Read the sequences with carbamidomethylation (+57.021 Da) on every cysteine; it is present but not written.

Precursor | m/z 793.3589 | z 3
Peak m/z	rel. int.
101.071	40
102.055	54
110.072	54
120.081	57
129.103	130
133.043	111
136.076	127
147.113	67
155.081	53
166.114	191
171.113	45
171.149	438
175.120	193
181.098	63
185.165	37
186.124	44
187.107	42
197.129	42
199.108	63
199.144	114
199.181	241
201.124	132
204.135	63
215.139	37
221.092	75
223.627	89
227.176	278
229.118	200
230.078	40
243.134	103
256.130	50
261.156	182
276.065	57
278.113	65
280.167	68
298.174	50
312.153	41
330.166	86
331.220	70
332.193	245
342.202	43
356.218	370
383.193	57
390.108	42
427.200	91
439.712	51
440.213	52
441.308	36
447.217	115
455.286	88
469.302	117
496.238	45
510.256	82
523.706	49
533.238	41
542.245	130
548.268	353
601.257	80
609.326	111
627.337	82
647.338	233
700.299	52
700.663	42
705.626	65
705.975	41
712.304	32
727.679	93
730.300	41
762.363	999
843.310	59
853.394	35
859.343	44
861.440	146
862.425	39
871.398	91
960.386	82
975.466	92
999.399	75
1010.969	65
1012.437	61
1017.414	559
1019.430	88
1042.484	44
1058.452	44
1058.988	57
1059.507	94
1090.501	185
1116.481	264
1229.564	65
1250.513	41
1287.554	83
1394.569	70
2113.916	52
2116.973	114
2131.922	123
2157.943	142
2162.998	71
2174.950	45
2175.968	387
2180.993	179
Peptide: LDTPTVEDIGSCDNVDVTDAGGK
How sure: 99%
Elemental formula: C96H156N26O42S; Calculated mass: 2377.0591 Da; Precursor mass error: -1.8 ppm; Share of listed intensity explained: 39%; Backbone bonds with an ion: 16 of 22; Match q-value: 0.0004; Precursor neutral mass: 2377.055 Da
Peak labels: 762.363 y8+ | 548.268 y6+ | 332.193 y4+ | 647.338 y7+ | 229.118 b2+ | 1090.501 y11+ | 261.156 y3+ | 861.440 y9+ | 201.124 a2+ | 129.103 y1-H2O+ | 542.245 internal-PTVED | 2131.922 y21-H2O+ | 447.217 y5+ | 133.043 immonium C(cam) | 609.326 b6-H2O+ | 975.466 y10+ | 871.398 b8+ | 330.166 b3+ | 627.337 b6+ | 510.256 b5-H2O+ | 1394.569 y14+ | 280.167 internal-PTV-H2O | 147.113 y1+ | 204.135 y2+ | 102.055 immonium E | 298.174 internal-PTV | 2174.950 b21+ | 186.124 y2-H2O+ | 187.107 y2-NH3+ | 390.108 internal-CDN | 312.153 b3-H2O+ | 853.394 b8-H2O+

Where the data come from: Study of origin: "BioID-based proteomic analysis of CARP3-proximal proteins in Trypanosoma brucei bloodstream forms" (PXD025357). Organism of origin: Trypanosoma brucei. Sample conditions: material: cells; time: bloodstream form. Peptides were produced with trypsin as the protease. Data acquired on Q Exactive. Charge deconvolution was applied to those fragments whose charge was readable.